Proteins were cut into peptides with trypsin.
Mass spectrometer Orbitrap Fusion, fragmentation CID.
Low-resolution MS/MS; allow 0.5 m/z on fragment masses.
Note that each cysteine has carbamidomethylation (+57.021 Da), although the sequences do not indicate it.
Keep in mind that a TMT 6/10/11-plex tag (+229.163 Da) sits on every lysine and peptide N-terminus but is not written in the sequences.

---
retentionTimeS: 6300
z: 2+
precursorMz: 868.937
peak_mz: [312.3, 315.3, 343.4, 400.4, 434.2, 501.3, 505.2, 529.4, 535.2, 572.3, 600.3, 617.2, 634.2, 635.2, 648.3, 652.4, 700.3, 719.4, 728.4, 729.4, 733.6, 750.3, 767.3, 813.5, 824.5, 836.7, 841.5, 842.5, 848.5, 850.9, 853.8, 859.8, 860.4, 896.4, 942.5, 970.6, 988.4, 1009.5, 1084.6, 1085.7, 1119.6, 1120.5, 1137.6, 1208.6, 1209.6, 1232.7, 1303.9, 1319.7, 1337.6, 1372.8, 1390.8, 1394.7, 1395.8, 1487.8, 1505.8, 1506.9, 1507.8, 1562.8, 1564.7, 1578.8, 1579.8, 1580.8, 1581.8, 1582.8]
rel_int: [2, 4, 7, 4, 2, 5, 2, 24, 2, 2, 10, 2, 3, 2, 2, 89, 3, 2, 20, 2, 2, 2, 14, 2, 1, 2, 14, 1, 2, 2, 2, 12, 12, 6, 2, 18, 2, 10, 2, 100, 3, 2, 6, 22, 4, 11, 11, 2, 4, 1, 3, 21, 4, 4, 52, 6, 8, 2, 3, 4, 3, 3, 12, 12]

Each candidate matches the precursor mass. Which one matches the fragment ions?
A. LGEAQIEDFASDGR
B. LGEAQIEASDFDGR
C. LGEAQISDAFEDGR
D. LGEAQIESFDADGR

A
A count of matched b and y ions gives 23 for A, 18 for B, 16 for C and 19 for D.

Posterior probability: 99%
Interpreted peaks:
505.2 y5
652.4 y6
767.3 y7
896.4 y8
1009.5 y9
1137.6 y10
1208.6 y11
1337.6 y12
1394.7 y13
343.4 b1
400.4 b2
529.4 b3
600.3 b4
728.4 b5
841.5 b6
970.6 b7
1085.7 b8
1232.7 b9
1303.9 b10
1390.8 b11
1505.8 b12
1562.8 b13
1119.6 y10-H2O
1319.7 y12-H2O
824.5 b6-NH3
1372.8 b11-H2O
1487.8 b12-H2O
315.3 a1
501.3 a3
859.8 parent-H2O^2
729.4 b5 M+1
842.5 b6 M+1
1209.6 y11 M+1
1395.8 y13 M+1
1506.9 b12 M+1